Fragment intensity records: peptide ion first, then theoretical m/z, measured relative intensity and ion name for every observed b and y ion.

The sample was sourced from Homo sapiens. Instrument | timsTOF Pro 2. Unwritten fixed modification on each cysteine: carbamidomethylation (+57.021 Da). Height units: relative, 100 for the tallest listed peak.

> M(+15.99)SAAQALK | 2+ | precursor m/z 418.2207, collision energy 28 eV
377.149   100% "b4"; 235.075   90% "b2"; 331.234   88% "y3"; 601.367   66% "y6"; 530.330   49% "y5"

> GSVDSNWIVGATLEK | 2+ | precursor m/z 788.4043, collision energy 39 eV
717.414   100% "y7"; 830.498   44% "y8"; 618.346   38% "y6"; 560.231   31% "b6"; 1016.578   30% "y9"; 1217.652   20% "y11"; 359.156   18% "b4"; 561.324   18% "y5"; 958.463   18% "b9"; 1130.620   17% "y10"
490.287   13% "y4"; 389.239   11% "y3"; 1332.679   11% "y12"; 276.155   11% "y2"; 746.310   10% "b7"; 1086.521   9% "b11"; 859.394   9% "b8"; 1187.569   8% "b12"; 446.188   8% "b5"; 1015.484   4% "b10"
1429.696   1% "b14"

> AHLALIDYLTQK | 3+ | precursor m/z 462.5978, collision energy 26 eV
767.393   100% "y6"; 506.309   86% "b5"; 376.219   74% "y3"; 734.420   67% "b7"; 619.393   60% "b6"; 489.303   56% "y4"; 652.366   45% "y5"; 393.224   32% "b4"

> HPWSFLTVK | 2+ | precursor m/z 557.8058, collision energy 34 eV
694.413   100% "y6"; 768.383   81% "b6"; 869.430   80% "b7"; 347.229   78% "y3"; 235.119   77% "b2"; 977.545   75% "y8"; 460.313   65% "y4"; 880.493   54% "y7"; 246.181   48% "y2"; 607.381   39% "y5"
508.230   38% "b4"; 655.299   33% "b5"; 421.198   23% "b3"; 968.499   17% "b8"

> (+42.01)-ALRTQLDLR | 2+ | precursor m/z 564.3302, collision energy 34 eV
288.203   100% "y2"; 516.314   65% "y4"; 644.373   61% "y5"; 403.230   53% "y3"; 901.521   48% "y7"; 745.420   42% "y6"; 840.457   39% "b7"; 953.541   33% "b8"; 1014.605   32% "y8"

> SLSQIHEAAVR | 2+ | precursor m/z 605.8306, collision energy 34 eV
682.363   100% "y6"; 795.447   38% "y7"; 345.224   26% "y3"; 1010.538   21% "y9"; 274.187   21% "y2"; 416.214   19% "b4"; 416.262   14% "y4"; 866.437   13% "b8"; 529.298   13% "b5"; 666.357   12% "b6"
923.506   12% "y8"; 545.304   12% "y5"; 937.474   11% "b9"; 795.400   10% "b7"; 1123.622   8% "y10"; 1036.542   7% "b10"

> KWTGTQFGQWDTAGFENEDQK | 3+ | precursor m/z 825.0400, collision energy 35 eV
762.326   100% "y6"; 610.796   98% "b10^2"; 668.309   82% "b11^2"; 517.756   78% "b9^2"; 906.447   70% "b8"; 909.395   68% "y7"; 720.307   65% "y12^2"; 1034.505   60% "b9"; 966.416   56% "y8"; 473.251   52% "b4"
1507.696   47% "b13"; 702.357   46% "b6"; 1037.453   43% "y9"; 1138.501   37% "y10"; 315.182   24% "b2"

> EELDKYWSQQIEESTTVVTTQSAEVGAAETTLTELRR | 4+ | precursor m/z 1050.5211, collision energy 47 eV
1067.061   100% "y20^2"; 1017.527   59% "y19^2"; 1116.595   57% "y21^2"; 967.003   28% "y18^2"; 710.841   27% "b11^2"; 916.479   27% "y17^2"; 654.299   25% "b10^2"; 1167.119   24% "y22^2"; 852.450   22% "y16^2"; 839.883   22% "b13^2"
808.934   20% "y15^2"; 615.298   19% "b5"; 964.441   18% "b7"; 1033.981   17% "b17^2"; 1184.563   17% "b20^2"; 659.360   17% "y12^2"; 1261.159   16% "y24^2"; 1325.680   14% "y25^2"; 1217.643   13% "y23^2"; 1179.532   12% "b9"
1390.201   12% "y26^2"; 883.399   10% "b14^2"; 372.177   9% "b3"; 773.415   9% "y14^2"; 526.240   9% "b8^2"; 590.269   9% "b9^2"; 1051.473   8% "b8"; 778.362   8% "b6"; 775.362   8% "b12^2"; 595.330   8% "y10^2"
1446.743   7% "y27^2"; 1083.516   7% "b18^2"; 1416.781   7% "y13"; 444.304   7% "y3"; 1134.039   7% "b19^2"; 630.849   6% "y11^2"; 708.894   6% "y13^2"; 1307.590   6% "b10"; 331.220   6% "y2"; 933.923   6% "b15^2"
259.092   6% "b2"; 984.447   5% "b16^2"; 1510.773   4% "y28^2"; 1317.712   4% "y12"; 1248.592   4% "b21^2"; 787.478   4% "y6"; 1420.674   3% "b11"; 573.347   3% "y4"; 1189.654   3% "y10"; 989.574   3% "y8"
888.526   2% "y7"; 1327.627   2% "b23^2"; 1549.717   2% "b12"; 487.203   1% "b4"; 1260.691   1% "y11"; 1118.616   1% "y9"; 1678.760   1% "b13"